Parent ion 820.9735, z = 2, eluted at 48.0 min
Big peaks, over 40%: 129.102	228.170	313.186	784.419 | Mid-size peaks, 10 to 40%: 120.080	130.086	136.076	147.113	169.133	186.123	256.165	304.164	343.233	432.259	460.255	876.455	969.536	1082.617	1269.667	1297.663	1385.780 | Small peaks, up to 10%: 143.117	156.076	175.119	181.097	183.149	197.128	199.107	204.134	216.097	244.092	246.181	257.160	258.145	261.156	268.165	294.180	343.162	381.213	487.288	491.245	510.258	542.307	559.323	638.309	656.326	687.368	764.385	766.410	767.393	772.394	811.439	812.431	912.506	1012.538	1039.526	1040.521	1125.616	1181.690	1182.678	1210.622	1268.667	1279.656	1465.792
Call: (cam)-VVGFVLGKPPVSEQK, probability 75%
Precursor neutral mass: 1639.932 Da
Fragment ions: {"147.113": "y1", "491.245": "y4", "687.368": "y6", "784.419": "y7", "912.506": "y8", "969.536": "y9", "1082.617": "y10", "1181.690": "y11", "1385.780": "y13", "256.165": "b2", "313.186": "b3", "460.255": "b4", "559.323": "b5", "130.086": "y1-NH3", "257.160": "y2-H2O", "258.145": "y2-NH3", "766.410": "y7-H2O", "767.393": "y7-NH3", "129.102": "a1", "228.170": "a2", "432.259": "a4", "169.133": "int. PV-CO", "186.123": "int. GK", "197.128": "int. PV", "294.180": "int. PPV", "304.164": "int. VGF", "381.213": "int. PPVS", "510.258": "int. PPVSE", "638.309": "int. PPVSEQ", "120.080": "imm(F)"}

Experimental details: The analysed material came from Escherichia coli. Digest: trypsin. The spectra come from Q Exactive, and fragmentation was by HCD.